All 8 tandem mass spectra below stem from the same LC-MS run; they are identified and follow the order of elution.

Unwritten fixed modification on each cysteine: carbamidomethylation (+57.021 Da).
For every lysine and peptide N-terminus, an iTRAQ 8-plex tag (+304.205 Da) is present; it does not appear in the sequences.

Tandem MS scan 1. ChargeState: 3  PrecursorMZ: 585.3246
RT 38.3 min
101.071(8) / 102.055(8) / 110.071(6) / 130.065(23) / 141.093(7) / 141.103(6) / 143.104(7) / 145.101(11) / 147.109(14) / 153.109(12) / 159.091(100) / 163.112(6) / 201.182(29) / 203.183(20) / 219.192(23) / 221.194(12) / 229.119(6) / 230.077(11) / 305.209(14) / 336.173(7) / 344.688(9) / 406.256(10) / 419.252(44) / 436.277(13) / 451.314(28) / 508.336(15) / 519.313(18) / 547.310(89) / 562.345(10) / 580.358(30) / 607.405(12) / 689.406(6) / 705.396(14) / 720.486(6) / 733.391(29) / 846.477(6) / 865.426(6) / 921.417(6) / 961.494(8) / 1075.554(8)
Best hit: NQWIDNVEK (prob. 0.99)
Cleavages seen: 8 of 8 | Neutral mass: 1752.952 Da
Matched peaks:
101.071(8) (imm(Q)) / 102.055(8) (imm(E)) / 110.071(6) (unassigned) / 130.065(23) (unassigned) / 141.093(7) (unassigned) / 141.103(6) (unassigned) / 143.104(7) (unassigned) / 145.101(11) (unassigned) / 147.109(14) (unassigned) / 153.109(12) (unassigned) / 159.091(100) (imm(W)) / 163.112(6) (unassigned) / 201.182(29) (unassigned) / 203.183(20) (unassigned) / 219.192(23) (unassigned) / 221.194(12) (unassigned) / 229.119(6) (internal ID) / 230.077(11) (internal DN) / 305.209(14) (cleaved tag) / 336.173(7) (unassigned) / 344.688(9) (unassigned) / 406.256(10) (unassigned) / 419.252(44) (b1) / 436.277(13) (unassigned) / 451.314(28) (y1) / 508.336(15) (unassigned) / 519.313(18) (a2) / 547.310(89) (b2) / 562.345(10) (y2-H2O) / 580.358(30) (y2) / 607.405(12) (unassigned) / 689.406(6) (unassigned) / 705.396(14) (a3) / 720.486(6) (unassigned) / 733.391(29) (b3) / 846.477(6) (b4) / 865.426(6) (unassigned) / 921.417(6) (unassigned) / 961.494(8) (b5) / 1075.554(8) (b6)

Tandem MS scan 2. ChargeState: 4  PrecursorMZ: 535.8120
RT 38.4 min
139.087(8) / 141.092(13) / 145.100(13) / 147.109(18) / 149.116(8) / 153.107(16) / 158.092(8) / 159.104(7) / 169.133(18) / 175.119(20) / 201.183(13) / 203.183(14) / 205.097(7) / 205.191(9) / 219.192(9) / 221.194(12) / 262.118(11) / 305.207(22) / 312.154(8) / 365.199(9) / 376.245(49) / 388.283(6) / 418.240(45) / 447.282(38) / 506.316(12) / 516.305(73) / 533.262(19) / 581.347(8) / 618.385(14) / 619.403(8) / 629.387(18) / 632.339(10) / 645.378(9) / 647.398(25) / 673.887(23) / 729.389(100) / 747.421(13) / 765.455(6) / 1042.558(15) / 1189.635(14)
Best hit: AASIFGGAKPVDTAAR (prob. 0.99)
Cleavages seen: 11 of 15 | Protein: Eukaryotic translation initiation factor 4B (EIF4B, A0A452ECI7) | Position in protein: 357-372 | Taxon: Capra hircus | Neutral mass: 2139.219 Da
Matched peaks:
139.087(8) (unassigned) / 141.092(13) (unassigned) / 145.100(13) (unassigned) / 147.109(18) (unassigned) / 149.116(8) (unassigned) / 153.107(16) (unassigned) / 158.092(8) (y1-NH3) / 159.104(7) (unassigned) / 169.133(18) (unassigned) / 175.119(20) (y1) / 201.183(13) (unassigned) / 203.183(14) (unassigned) / 205.097(7) (internal FG) / 205.191(9) (unassigned) / 219.192(9) (unassigned) / 221.194(12) (unassigned) / 262.118(11) (internal FGG) / 305.207(22) (unassigned) / 312.154(8) (internal PVD) / 365.199(9) (y7(2+)) / 376.245(49) (b1) / 388.283(6) (unassigned) / 418.240(45) (y4) / 447.282(38) (b2) / 506.316(12) (a3) / 516.305(73) (b3-H2O) / 533.262(19) (y5) / 581.347(8) (y8(2+)) / 618.385(14) (internal GGAK) / 619.403(8) (a4) / 629.387(18) (b4-H2O) / 632.339(10) (y6) / 645.378(9) (y10(2+)) / 647.398(25) (b4) / 673.887(23) (y11(2+)) / 729.389(100) (y7) / 747.421(13) (y12(2+)) / 765.455(6) (unassigned) / 1042.558(15) (unassigned) / 1189.635(14) (unassigned)

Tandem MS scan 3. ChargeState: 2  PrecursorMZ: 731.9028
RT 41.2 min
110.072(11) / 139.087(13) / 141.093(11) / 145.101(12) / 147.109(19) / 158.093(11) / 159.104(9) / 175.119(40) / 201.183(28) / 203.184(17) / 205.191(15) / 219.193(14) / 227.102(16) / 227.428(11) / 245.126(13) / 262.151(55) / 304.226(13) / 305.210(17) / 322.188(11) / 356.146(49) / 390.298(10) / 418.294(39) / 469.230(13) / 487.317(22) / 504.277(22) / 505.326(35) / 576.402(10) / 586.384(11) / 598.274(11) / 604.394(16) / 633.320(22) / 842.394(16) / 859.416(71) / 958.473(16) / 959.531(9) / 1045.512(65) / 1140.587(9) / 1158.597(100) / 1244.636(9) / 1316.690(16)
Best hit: LSVPEELESR (prob. 0.99)
Cleavages seen: 7 of 9 | Neutral mass: 1461.791 Da
Matched peaks:
110.072(11) (unassigned) / 139.087(13) (unassigned) / 141.093(11) (unassigned) / 145.101(12) (unassigned) / 147.109(19) (unassigned) / 158.093(11) (y1-NH3) / 159.104(9) (unassigned) / 175.119(40) (y1) / 201.183(28) (unassigned) / 203.184(17) (unassigned) / 205.191(15) (unassigned) / 219.193(14) (unassigned) / 227.102(16) (internal PE) / 227.428(11) (unassigned) / 245.126(13) (y2-NH3) / 262.151(55) (y2) / 304.226(13) (unassigned) / 305.210(17) (cleaved tag) / 322.188(11) (unassigned) / 356.146(49) (internal PEE) / 390.298(10) (a1) / 418.294(39) (b1) / 469.230(13) (internal PEEL) / 487.317(22) (b2-H2O) / 504.277(22) (y4) / 505.326(35) (b2) / 576.402(10) (a3) / 586.384(11) (b3-H2O) / 598.274(11) (internal PEELE) / 604.394(16) (b3) / 633.320(22) (y5) / 842.394(16) (y7-NH3) / 859.416(71) (y7) / 958.473(16) (y8) / 959.531(9) (b6) / 1045.512(65) (y9) / 1140.587(9) (unassigned) / 1158.597(100) (unassigned) / 1244.636(9) (unassigned) / 1316.690(16) (unassigned)

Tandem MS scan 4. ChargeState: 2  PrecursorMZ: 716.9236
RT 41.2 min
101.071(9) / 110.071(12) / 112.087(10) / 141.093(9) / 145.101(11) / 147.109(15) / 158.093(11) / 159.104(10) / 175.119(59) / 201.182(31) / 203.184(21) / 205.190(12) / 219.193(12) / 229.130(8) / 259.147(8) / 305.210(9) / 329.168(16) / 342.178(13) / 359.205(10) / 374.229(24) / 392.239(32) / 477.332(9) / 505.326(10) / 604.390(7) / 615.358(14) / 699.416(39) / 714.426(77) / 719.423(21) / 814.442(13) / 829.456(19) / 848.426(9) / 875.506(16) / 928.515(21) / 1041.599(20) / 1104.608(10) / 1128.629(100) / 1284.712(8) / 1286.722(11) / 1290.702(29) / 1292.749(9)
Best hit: SIVDVGLAQAR (prob. 0.99)
Cleavages seen: 7 of 10 | Protein: SPRY domain containing 3 (SPRYD3, A0A8C2RL63) | Position in protein: 241-251 | Taxon: Capra hircus | Neutral mass: 1431.833 Da
Matched peaks:
101.071(9) (imm(Q)) / 110.071(12) (unassigned) / 112.087(10) (imm(R-NH3)) / 141.093(9) (unassigned) / 145.101(11) (unassigned) / 147.109(15) (unassigned) / 158.093(11) (y1-NH3) / 159.104(10) (unassigned) / 175.119(59) (y1) / 201.182(31) (unassigned) / 203.184(21) (unassigned) / 205.190(12) (unassigned) / 219.193(12) (unassigned) / 229.130(8) (y2-NH3) / 259.147(8) (unassigned) / 305.210(9) (cleaved tag) / 329.168(16) (unassigned) / 342.178(13) (unassigned) / 359.205(10) (unassigned) / 374.229(24) (unassigned) / 392.239(32) (b1) / 477.332(9) (a2) / 505.326(10) (b2) / 604.390(7) (b3) / 615.358(14) (y6) / 699.416(39) (unassigned) / 714.426(77) (y7) / 719.423(21) (b4) / 814.442(13) (unassigned) / 829.456(19) (y8) / 848.426(9) (unassigned) / 875.506(16) (b6) / 928.515(21) (y9) / 1041.599(20) (y10) / 1104.608(10) (unassigned) / 1128.629(100) (unassigned) / 1284.712(8) (unassigned) / 1286.722(11) (unassigned) / 1290.702(29) (unassigned) / 1292.749(9) (unassigned)

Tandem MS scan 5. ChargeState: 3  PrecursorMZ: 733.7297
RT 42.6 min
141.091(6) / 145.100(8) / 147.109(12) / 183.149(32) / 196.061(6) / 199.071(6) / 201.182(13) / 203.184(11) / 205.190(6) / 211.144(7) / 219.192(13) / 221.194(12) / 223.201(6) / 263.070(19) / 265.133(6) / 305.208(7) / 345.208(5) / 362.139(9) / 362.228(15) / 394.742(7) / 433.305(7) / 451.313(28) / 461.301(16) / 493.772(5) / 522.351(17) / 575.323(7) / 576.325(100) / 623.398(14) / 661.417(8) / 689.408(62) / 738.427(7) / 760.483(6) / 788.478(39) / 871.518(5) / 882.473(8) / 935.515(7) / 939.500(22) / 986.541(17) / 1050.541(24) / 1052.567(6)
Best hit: GVDIVM[Oxidation]DPLGGSDTAK (prob. 0.99)
Cleavages seen: 14 of 15 | Protein: Synaptic vesicle membrane protein VAT-1 homolog (VAT1, A0A452EGM8) | Position in protein: 265-280 | Taxon: Capra hircus | Neutral mass: 2198.167 Da
Matched peaks:
141.091(6) (unassigned) / 145.100(8) (unassigned) / 147.109(12) (unassigned) / 183.149(32) (internal PL-CO) / 196.061(6) (unassigned) / 199.071(6) (unassigned) / 201.182(13) (unassigned) / 203.184(11) (unassigned) / 205.190(6) (unassigned) / 211.144(7) (internal PL) / 219.192(13) (unassigned) / 221.194(12) (unassigned) / 223.201(6) (unassigned) / 263.070(19) (internal M[Oxidation]D) / 265.133(6) (unassigned) / 305.208(7) (cleaved tag) / 345.208(5) (unassigned) / 362.139(9) (unassigned) / 362.228(15) (b1) / 394.742(7) (unassigned) / 433.305(7) (a2) / 451.313(28) (y1) / 461.301(16) (b2) / 493.772(5) (unassigned) / 522.351(17) (y2) / 575.323(7) (y9(2+)) / 576.325(100) (b3) / 623.398(14) (y3) / 661.417(8) (a4) / 689.408(62) (b4) / 738.427(7) (y4) / 760.483(6) (a5) / 788.478(39) (b5) / 871.518(5) (b6-CH4SO) / 882.473(8) (y6) / 935.515(7) (b6) / 939.500(22) (y7) / 986.541(17) (b7-CH4SO) / 1050.541(24) (b7) / 1052.567(6) (y8)

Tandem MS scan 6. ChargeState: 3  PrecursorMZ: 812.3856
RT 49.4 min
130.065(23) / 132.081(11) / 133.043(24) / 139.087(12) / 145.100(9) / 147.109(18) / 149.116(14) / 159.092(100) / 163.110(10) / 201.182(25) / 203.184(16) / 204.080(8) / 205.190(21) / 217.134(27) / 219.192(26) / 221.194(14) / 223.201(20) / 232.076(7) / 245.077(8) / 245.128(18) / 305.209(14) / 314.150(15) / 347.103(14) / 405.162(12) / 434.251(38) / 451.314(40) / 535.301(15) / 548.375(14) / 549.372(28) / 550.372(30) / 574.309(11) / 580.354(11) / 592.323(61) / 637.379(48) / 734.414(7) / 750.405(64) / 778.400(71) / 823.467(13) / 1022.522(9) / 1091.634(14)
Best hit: ETGWPFCADEDWGEK (prob. 0.99)
Cleavages seen: 9 of 14 | Neutral mass: 2434.135 Da
Matched peaks:
130.065(23) (unassigned) / 132.081(11) (unassigned) / 133.043(24) (imm(C(cam))) / 139.087(12) (unassigned) / 145.100(9) (unassigned) / 147.109(18) (unassigned) / 149.116(14) (unassigned) / 159.092(100) (imm(W)) / 163.110(10) (unassigned) / 201.182(25) (unassigned) / 203.184(16) (unassigned) / 204.080(8) (internal CA-CO) / 205.190(21) (unassigned) / 217.134(27) (internal PF-CO) / 219.192(26) (unassigned) / 221.194(14) (unassigned) / 223.201(20) (unassigned) / 232.076(7) (internal CA) / 245.077(8) (internal DE) / 245.128(18) (internal PF) / 305.209(14) (cleaved tag) / 314.150(15) (unassigned) / 347.103(14) (internal CAD) / 405.162(12) (unassigned) / 434.251(38) (b1) / 451.314(40) (y1) / 535.301(15) (b2) / 548.375(14) (unassigned) / 549.372(28) (unassigned) / 550.372(30) (unassigned) / 574.309(11) (b3-H2O) / 580.354(11) (y2) / 592.323(61) (b3) / 637.379(48) (y3) / 734.414(7) (unassigned) / 750.405(64) (a4) / 778.400(71) (b4) / 823.467(13) (y4) / 1022.522(9) (b6) / 1091.634(14) (unassigned)

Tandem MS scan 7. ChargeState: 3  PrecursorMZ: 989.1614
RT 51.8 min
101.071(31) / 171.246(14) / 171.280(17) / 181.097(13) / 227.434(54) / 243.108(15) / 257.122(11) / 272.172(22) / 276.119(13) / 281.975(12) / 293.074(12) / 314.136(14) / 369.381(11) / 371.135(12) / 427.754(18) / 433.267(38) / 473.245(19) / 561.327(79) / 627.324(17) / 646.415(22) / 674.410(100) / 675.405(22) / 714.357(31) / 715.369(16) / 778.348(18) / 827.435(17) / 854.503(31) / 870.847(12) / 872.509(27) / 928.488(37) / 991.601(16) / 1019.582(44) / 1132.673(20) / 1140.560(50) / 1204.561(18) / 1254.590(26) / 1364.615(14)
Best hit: QQLPTFLQQMQNPDTLSAM[Oxidation]SNPR (prob. 0.90)
Cleavages seen: 10 of 22 | Protein: Ubiquilin 1 (UBQLN1, A0A452EQB9) | Position in protein: 436-458 | Taxon: Capra hircus | Neutral mass: 2964.462 Da
Matched peaks:
101.071(31) (imm(Q)) / 171.246(14) (unassigned) / 171.280(17) (unassigned) / 181.097(13) (unassigned) / 227.434(54) (unassigned) / 243.108(15) (internal QN) / 257.122(11) (internal QQ) / 272.172(22) (y2) / 276.119(13) (unassigned) / 281.975(12) (unassigned) / 293.074(12) (unassigned) / 314.136(14) (unassigned) / 369.381(11) (unassigned) / 371.135(12) (unassigned) / 427.754(18) (unassigned) / 433.267(38) (b1) / 473.245(19) (y4) / 561.327(79) (b2) / 627.324(17) (unassigned) / 646.415(22) (a3) / 674.410(100) (b3) / 675.405(22) (unassigned) / 714.357(31) (unassigned) / 715.369(16) (unassigned) / 778.348(18) (y7) / 827.435(17) (y8-CH4SO) / 854.503(31) (b5-H2O) / 870.847(12) (unassigned) / 872.509(27) (b5) / 928.488(37) (unassigned) / 991.601(16) (unassigned) / 1019.582(44) (b6) / 1132.673(20) (b7) / 1140.560(50) (y11-CH4SO) / 1204.561(18) (y11) / 1254.590(26) (unassigned) / 1364.615(14) (unassigned)

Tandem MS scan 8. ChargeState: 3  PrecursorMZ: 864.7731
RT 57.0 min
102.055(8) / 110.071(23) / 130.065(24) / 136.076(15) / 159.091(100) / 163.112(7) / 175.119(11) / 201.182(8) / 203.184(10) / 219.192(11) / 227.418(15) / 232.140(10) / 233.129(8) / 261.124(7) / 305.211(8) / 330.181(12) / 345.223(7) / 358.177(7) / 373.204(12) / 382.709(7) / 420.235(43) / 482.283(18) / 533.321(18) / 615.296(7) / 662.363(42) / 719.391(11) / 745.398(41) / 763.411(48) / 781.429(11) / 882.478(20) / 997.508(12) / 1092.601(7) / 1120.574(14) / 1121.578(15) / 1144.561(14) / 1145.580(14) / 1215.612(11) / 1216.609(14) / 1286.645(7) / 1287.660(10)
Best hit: DLETPPYWAAFDTGLEHLGR (prob. 0.99)
Cleavages seen: 15 of 19 | Neutral mass: 2591.297 Da
Matched peaks:
102.055(8) (imm(E)) / 110.071(23) (imm(H)) / 130.065(24) (unassigned) / 136.076(15) (imm(Y)) / 159.091(100) (imm(W)) / 163.112(7) (unassigned) / 175.119(11) (y1) / 201.182(8) (unassigned) / 203.184(10) (unassigned) / 219.192(11) (unassigned) / 227.418(15) (unassigned) / 232.140(10) (y2) / 233.129(8) (y4-NH3(2+)) / 261.124(7) (internal PY) / 305.211(8) (cleaved tag) / 330.181(12) (unassigned) / 345.223(7) (y3) / 358.177(7) (internal PPY) / 373.204(12) (unassigned) / 382.709(7) (y7-NH3(2+)) / 420.235(43) (b1) / 482.283(18) (y4) / 533.321(18) (b2) / 615.296(7) (unassigned) / 662.363(42) (b3) / 719.391(11) (unassigned) / 745.398(41) (b4-H2O) / 763.411(48) (b4) / 781.429(11) (y7) / 882.478(20) (y8) / 997.508(12) (y9) / 1092.601(7) (unassigned) / 1120.574(14) (b7) / 1121.578(15) (b7 M+1) / 1144.561(14) (y10) / 1145.580(14) (unassigned) / 1215.612(11) (y11) / 1216.609(14) (y11 M+1) / 1286.645(7) (y12) / 1287.660(10) (unassigned)

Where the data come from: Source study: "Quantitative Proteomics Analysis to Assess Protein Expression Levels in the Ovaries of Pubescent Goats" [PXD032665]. Organism of origin: Capra hircus. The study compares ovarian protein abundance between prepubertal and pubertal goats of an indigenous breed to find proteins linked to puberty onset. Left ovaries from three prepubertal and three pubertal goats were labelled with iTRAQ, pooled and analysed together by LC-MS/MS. Ovarian proteins extracted, trypsin digested, iTRAQ labelled and pooled; Easy-nLC 1200 C18 nano-LC (60 min gradient) coupled to Orbitrap Exploris 480, nano-ESI positive, data-dependent acquisition with HCD. Sample details: strain: Anhui white goat; material: ovary; itraq mix: prepubertal and pubertal ovaries. The digest was prepared with trypsin.